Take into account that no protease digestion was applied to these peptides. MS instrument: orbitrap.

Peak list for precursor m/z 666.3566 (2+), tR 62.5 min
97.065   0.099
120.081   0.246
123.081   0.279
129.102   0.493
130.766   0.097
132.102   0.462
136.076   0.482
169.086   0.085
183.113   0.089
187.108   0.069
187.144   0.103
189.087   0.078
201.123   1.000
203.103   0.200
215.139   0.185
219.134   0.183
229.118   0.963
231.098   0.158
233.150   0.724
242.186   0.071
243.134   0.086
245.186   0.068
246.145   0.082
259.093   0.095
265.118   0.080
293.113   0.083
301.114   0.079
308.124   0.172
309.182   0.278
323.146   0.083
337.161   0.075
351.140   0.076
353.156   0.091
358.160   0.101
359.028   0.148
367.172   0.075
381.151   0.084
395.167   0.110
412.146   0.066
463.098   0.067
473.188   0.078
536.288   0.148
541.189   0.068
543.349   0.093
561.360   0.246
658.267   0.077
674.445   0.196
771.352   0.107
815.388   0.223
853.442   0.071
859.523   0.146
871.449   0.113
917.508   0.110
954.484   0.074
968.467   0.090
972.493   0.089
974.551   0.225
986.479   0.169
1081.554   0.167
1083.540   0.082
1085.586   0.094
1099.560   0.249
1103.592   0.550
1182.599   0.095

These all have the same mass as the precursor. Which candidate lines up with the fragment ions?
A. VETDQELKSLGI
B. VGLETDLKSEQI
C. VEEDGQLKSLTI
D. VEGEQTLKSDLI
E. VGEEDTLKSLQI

Answer: C
Match counts for b and y ions: 4 for A, 1 for B, 14 for C, 5 for D and 1 for E.

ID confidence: very strong
Marked peaks:
* 201.123 = a2
* 229.118 = b2
* 233.150 = y2
* 1103.592 = y10
* 132.102 = y1
* 1099.560 = b10
* 561.360 = y5
* 974.551 = y9
* 674.445 = y6
* 215.139 = y2-H2O
* 986.479 = b9
* 1081.554 = b10-H2O
* 231.098 = int EE-CO
* 859.523 = y8
* 771.352 = b7
* 358.160 = b3
* 1182.599 = b11-H2O
* 259.093 = int EE
* 1085.586 = y10-H2O
* 543.349 = y5-H2O
* 968.467 = b9-H2O
* 301.114 = int DGQ
* 473.188 = b4
* 658.267 = b6
* 242.186 = int LK